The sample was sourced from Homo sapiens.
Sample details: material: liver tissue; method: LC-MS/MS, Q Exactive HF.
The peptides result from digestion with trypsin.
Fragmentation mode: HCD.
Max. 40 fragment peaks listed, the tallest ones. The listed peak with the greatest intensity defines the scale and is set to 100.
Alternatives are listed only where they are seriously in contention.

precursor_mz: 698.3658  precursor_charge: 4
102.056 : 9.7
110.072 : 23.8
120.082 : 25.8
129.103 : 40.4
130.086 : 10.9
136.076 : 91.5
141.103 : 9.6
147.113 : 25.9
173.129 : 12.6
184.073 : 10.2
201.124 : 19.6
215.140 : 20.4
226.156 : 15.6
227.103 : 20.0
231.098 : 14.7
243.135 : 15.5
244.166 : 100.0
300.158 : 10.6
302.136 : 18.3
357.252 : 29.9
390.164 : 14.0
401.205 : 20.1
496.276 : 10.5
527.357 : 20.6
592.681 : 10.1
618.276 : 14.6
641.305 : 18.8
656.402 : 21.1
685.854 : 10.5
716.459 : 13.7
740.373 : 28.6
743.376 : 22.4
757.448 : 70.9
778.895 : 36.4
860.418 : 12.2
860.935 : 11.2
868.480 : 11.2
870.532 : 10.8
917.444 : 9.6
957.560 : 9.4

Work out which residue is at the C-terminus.
Residue: lysine (K).

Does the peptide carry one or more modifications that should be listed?
Yes, report deamidation on Q2.

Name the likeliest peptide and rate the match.
- IQ(+0.98)FHNVKPEYLDAYNSLTEAVLPK | 90%
- IQFHN(+0.98)VKPEYLDAYNSLTEAVLPK | 5%
Same sequence; the site is what is uncertain.

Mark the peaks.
{"102.056": "immonium E", "110.072": "immonium H", "120.082": "immonium F", "129.103": "y1-H2O", "130.086": "y1-NH3", "136.076": "immonium Y", "147.113": "y1", "173.129": "SL-CO internal", "201.124": "SL internal", "215.140": "a2", "226.156": "y2-H2O", "227.103": "PE internal", "231.098": "TE internal", "243.135": "b2", "244.166": "y2", "300.158": "LDA internal", "302.136": "TEA internal", "357.252": "y3", "390.164": "PEY internal", "401.205": "TEAV internal", "527.357": "y5", "618.276": "PEYLD internal", "641.305": "b5", "656.402": "y6", "685.854": "b11^2", "740.373": "b6", "743.376": "b12^2", "757.448": "y7", "778.895": "b13^2", "860.418": "b14^2", "868.480": "b7", "870.532": "y8", "917.444": "b15^2", "957.560": "y9"}

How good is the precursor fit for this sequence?
From the calculated m/z, 698.3642, an error of +2.3 ppm follows.